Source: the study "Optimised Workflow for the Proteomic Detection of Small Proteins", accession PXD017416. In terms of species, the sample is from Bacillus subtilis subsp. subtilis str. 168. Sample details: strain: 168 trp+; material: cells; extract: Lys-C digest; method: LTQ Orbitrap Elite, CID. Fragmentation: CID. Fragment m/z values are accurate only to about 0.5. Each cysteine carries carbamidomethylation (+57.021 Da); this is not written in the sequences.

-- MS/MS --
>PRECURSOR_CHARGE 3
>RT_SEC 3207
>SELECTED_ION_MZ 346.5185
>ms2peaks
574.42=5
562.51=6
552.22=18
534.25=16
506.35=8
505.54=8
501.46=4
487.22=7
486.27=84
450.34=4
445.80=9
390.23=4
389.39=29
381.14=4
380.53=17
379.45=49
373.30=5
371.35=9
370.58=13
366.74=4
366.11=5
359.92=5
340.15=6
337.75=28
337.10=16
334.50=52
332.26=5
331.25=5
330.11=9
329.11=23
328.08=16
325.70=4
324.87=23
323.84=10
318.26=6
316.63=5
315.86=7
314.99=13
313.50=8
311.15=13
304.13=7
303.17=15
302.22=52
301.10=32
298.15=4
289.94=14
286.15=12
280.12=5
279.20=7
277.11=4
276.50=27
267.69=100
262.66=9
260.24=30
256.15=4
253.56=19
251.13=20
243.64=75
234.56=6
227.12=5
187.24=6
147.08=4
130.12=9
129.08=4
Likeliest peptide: EHVWPELK, probability 95%
Modifications: none
Formula: C49H72N12O13
Error: -0.5 ppm
Intensity explained: 40%
Bond coverage: 5 of 7
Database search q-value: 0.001
From protein: UPF0738 protein YjbL (yjbL, O31610)
Residues: 62-69
Order taken from the database: E1-V3
Annotation:
ion	m/z
b4-H2O^2	267.69
y4	486.27
y4^2	243.64
y2	260.24
y3	389.39
b4^2	276.50
b4	552.22
y5^2	337.10
y1-NH3	130.12
y4 13C	487.22
b3	366.11
y1	147.08
y3 13C	390.23